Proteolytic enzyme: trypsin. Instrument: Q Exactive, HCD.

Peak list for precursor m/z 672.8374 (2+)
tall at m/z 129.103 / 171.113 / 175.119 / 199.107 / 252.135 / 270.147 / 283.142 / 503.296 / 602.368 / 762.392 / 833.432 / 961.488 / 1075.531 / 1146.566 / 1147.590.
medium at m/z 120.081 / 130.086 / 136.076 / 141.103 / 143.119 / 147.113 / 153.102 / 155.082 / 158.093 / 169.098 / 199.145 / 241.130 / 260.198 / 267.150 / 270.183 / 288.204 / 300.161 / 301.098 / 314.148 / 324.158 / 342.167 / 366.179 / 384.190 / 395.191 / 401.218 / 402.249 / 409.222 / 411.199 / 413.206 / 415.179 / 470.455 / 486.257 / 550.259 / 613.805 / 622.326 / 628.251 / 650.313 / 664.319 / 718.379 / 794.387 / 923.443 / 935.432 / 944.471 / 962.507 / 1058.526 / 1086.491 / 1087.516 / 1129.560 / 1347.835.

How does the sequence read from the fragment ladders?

Precursor at m/z 672.8374 and 2+, hence neutral mass 1343.660 Da.

y series, C-terminal end first, starting from the mass of water plus a proton (19.018):
y1 175.119: +156.101 = R
y2 288.204: +113.085 = L/I
y3 402.249: +114.045 = N
y4 503.296: +101.047 = T
y5 602.368: +99.072 = V
y6 762.392: +160.024 = C(+57.02)
y7 833.432: +71.040 = A
y8 961.488: +128.056 = Q
y9 1075.531: +114.043 = N
y10 1146.566: +71.035 = A
Subtract the last y ion from the whole peptide (MH+): 198.10 = a gap, perhaps P + T

From a start of one proton (1.007), the b ions read from the N-terminal end:
b2 199.107: +198.100 = a gap, perhaps P + T
b3 270.147: +71.040 = A
b4 384.190: +114.043 = N

Result: <gap 198.100>ANQAC[+57.0215]VTNLR, incomplete where a mass is shown. Any L could be I.

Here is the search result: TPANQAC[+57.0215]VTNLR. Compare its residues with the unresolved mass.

198.100: TP, 198.100 by calculation
Total: 1343.662 Da calculated, 1343.660 Da from the precursor.

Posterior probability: 99%
Peaks accounted for: 141.103 -> internal-PA-CO, 158.093 -> y1-NH3, 169.098 -> internal-PA, 171.113 -> a2, 175.119 -> y1, 199.107 -> b2, 252.135 -> b3-H2O, 270.147 -> b3, 283.142 -> internal-PAN, 288.204 -> y2, 314.148 -> internal-ANQ, 366.179 -> b4-H2O, 384.190 -> b4, 402.249 -> y3, 411.199 -> internal-PANQ, 503.296 -> y4, 602.368 -> y5, 613.805 -> y11-NH3^2, 622.326 -> y11^2, 664.319 -> parent-NH3^2, 762.392 -> y6, 833.432 -> y7, 944.471 -> y8-NH3, 961.488 -> y8, 1075.531 -> y9, 1129.560 -> y10-NH3, 1146.566 -> y10